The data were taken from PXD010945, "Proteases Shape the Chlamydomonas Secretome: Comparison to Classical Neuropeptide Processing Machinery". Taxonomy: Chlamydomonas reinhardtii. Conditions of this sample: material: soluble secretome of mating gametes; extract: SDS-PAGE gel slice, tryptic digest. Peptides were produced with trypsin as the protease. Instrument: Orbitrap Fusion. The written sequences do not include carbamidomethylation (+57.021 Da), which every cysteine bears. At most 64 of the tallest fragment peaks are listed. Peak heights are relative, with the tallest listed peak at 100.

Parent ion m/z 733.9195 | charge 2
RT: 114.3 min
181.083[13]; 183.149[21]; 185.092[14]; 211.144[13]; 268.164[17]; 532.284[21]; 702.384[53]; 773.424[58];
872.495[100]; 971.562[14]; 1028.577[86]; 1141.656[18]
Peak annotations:
- 532.284: y5
- 702.384: y7 +GI
- 773.424: y8 +A
- 872.495: y9 +V
- 971.562: y10 +V
- 1028.577: y11 +G
- 1141.656: y12 +L
- 183.149: int(LP-CO)
- 211.144: int(LP)
- 268.164: int(PLG)
Candidates, best first:
1. DLPLGVVAGIAGQTR, very strong, 99%
Mods: none; Elemental formula: C64H111N19O20; Precursor error: -0.6 ppm; Cleavages seen: 7 of 14; Source protein: Peptidase M20 dimerisation domain-containing protein (CHLRE_13g580700v5, A0A2K3D0D6); Neutral mass: 1465.824 Da; Order not shown by the fragments: D1-P3, G9-I10, A11-R15